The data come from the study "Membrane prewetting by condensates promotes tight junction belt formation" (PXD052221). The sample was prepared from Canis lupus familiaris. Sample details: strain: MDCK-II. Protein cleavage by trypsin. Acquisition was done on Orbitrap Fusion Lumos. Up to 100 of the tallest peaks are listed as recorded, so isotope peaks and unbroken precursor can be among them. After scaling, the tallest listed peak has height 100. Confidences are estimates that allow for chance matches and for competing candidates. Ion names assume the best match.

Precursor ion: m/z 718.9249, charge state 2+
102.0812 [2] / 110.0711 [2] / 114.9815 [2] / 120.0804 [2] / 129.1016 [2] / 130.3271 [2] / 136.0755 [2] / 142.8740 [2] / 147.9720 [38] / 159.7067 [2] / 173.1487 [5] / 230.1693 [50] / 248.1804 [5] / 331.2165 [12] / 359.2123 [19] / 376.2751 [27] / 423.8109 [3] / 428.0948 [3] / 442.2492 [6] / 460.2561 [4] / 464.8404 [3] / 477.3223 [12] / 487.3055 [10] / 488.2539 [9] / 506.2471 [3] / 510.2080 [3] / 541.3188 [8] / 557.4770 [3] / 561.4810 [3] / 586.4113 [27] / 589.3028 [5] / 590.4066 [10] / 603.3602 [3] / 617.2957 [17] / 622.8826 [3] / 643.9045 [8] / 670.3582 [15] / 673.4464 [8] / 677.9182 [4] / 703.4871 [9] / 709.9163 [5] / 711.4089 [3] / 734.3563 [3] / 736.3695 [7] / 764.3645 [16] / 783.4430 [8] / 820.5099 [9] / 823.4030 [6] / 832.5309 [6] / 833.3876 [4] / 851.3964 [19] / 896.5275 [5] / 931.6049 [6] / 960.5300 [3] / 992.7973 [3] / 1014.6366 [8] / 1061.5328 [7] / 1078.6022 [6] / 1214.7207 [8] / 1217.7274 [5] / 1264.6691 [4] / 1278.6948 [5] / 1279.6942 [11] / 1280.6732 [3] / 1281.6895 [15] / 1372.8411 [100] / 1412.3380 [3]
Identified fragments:
* 230.17 = whole tag
* 331.22 = a1
* 359.21 = b1
* 376.28 = y1
* 442.25 = b2-CH4SO
* 477.32 = y2
* 506.25 = b2
* 541.32 = b3-CH4SO
* 590.41 = y3
* 670.36 = b4-CH4SO
* 703.49 = y4
* 709.92 = parent-H2O++
* 734.36 = b4
* 783.44 = b5-CH4SO
* 832.53 = y5
* 896.53 = b6-CH4SO
* 931.60 = y6
* 960.53 = b6
* 1014.64 = y7-CH4SO
Best hit: (+229.16)-EM(+15.99)VEILTK(+229.16) [99%]
Mods: a TMT 6/10/11-plex tag on the N-terminus, oxidation on M2 and a TMT 6/10/11-plex tag on K8
Bonds covered: 7 of 7
Protein match: Mitochondrial-processing peptidase subunit alpha (PMPCA, A0A8C0M3B0)
Position in protein: 404-411
Precursor neutral mass: 1435.835 Da
Residues whose order the peaks leave open: none